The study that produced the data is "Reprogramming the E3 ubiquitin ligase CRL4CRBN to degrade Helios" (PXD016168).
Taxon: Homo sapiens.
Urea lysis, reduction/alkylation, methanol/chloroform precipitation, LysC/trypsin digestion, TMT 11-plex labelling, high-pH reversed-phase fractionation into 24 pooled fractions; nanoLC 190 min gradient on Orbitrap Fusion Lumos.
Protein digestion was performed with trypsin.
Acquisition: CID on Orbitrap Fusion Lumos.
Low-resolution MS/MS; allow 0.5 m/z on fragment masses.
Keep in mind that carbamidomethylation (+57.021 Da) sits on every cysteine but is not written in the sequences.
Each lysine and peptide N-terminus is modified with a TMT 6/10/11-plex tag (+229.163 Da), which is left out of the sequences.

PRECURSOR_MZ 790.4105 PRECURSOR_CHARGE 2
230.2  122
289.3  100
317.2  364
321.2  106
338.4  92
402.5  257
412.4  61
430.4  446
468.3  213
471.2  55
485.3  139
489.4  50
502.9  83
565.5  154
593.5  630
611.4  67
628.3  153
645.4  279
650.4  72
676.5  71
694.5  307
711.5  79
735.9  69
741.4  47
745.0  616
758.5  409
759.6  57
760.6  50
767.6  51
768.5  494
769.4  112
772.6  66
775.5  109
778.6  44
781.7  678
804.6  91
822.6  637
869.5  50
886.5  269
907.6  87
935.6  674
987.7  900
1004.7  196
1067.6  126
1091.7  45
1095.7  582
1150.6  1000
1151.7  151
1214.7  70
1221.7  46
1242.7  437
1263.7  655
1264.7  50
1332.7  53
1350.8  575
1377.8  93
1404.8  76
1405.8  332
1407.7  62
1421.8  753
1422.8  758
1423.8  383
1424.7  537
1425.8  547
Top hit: SLYTQLCFYR - confident, 99%
Modified residues: only the fixed ones
Calculated monoisotopic mass: 1578.8067 Da
Mass error: -0.2 ppm
From protein: DNA polymerase alpha catalytic subunit (POLA1, P09884)
Protein positions: 1387-1396
Organism: Homo sapiens
Neutral mass: 1578.806 Da
Stretches of unproven order: none
What each peak is:
230.2  122 = n/a
289.3  100 = a(1)
317.2  364 = b(1)
321.2  106 = y(2)-NH3
338.4  92 = y(2)
402.5  257 = a(2)
412.4  61 = b(2)-H2O
430.4  446 = b(2)
468.3  213 = y(3)-NH3
471.2  55 = n/a
485.3  139 = y(3)
489.4  50 = n/a
502.9  83 = n/a
565.5  154 = a(3)
593.5  630 = b(3)
611.4  67 = n/a
628.3  153 = y(4)-NH3
645.4  279 = y(4)
650.4  72 = n/a
676.5  71 = b(4)-H2O
694.5  307 = b(4)
711.5  79 = n/a
735.9  69 = n/a
741.4  47 = y(5)-NH3
745.0  616 = n/a
758.5  409 = y(5)
759.6  57 = y(5) iso1
760.6  50 = n/a
767.6  51 = n/a
768.5  494 = n/a
769.4  112 = n/a
772.6  66 = n/a
775.5  109 = n/a
778.6  44 = n/a
781.7  678 = precursor-H2O++
804.6  91 = b(5)-H2O
822.6  637 = b(5)
869.5  50 = y(6)-NH3
886.5  269 = y(6)
907.6  87 = a(6)
935.6  674 = b(6)
987.7  900 = y(7)
1004.7  196 = n/a
1067.6  126 = a(7)
1091.7  45 = n/a
1095.7  582 = b(7)
1150.6  1000 = y(8)
1151.7  151 = y(8) iso1
1214.7  70 = a(8)
1221.7  46 = n/a
1242.7  437 = b(8)
1263.7  655 = y(9)
1264.7  50 = y(9) iso1
1332.7  53 = n/a
1350.8  575 = n/a
1377.8  93 = a(9)
1404.8  76 = n/a
1405.8  332 = b(9)
1407.7  62 = n/a
1421.8  753 = n/a
1422.8  758 = n/a
1423.8  383 = n/a
1424.7  537 = n/a
1425.8  547 = n/a